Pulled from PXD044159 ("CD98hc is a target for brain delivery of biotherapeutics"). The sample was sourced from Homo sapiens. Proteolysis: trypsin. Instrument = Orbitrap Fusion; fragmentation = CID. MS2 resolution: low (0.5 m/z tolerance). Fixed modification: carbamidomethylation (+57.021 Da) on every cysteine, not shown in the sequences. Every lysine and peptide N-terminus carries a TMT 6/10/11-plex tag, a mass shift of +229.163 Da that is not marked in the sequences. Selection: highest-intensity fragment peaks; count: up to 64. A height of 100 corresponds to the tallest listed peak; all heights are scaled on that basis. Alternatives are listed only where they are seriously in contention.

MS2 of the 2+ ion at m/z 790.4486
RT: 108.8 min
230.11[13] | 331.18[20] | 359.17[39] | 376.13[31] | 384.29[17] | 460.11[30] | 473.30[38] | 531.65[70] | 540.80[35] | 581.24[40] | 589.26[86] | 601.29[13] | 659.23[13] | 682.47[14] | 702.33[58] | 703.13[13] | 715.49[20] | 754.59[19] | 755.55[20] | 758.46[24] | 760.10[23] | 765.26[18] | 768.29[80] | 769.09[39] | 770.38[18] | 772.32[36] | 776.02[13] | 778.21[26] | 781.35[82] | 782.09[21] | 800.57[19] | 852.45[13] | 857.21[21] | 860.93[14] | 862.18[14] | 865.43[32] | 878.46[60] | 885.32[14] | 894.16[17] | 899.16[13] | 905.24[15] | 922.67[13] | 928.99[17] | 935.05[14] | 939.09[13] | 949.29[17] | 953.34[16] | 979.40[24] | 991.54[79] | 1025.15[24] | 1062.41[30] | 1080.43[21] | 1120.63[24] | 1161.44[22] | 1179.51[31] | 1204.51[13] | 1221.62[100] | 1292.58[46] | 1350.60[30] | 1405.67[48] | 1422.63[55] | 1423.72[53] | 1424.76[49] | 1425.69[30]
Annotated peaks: y5 = 601.29, y6 +N = 715.49, y7 +Y = 878.46, y8 +I = 991.54, y9 +E = 1120.63, y10 +T = 1221.62, b1 +E = 359.17, b2 +T = 460.11, b3 +E = 589.26, b4 +I = 702.33, b5 +Y = 865.43, b6 +N = 979.40, b7 +T = 1080.43, b8 +V = 1179.51, b9 +L = 1292.58, b10 +L = 1405.67, y3-17 = 384.29, b7-18 = 1062.41, a1 = 331.18, precursor-18^2 = 781.35
Best match: ETEIYNTVLLR - confident, 99%
Modifications: only the fixed ones
Molecular formula: C68[13C]4H119N16[15N]O22
Error: +0.4 ppm
Bonds covered: 10 of 10
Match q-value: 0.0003
Species: Homo sapiens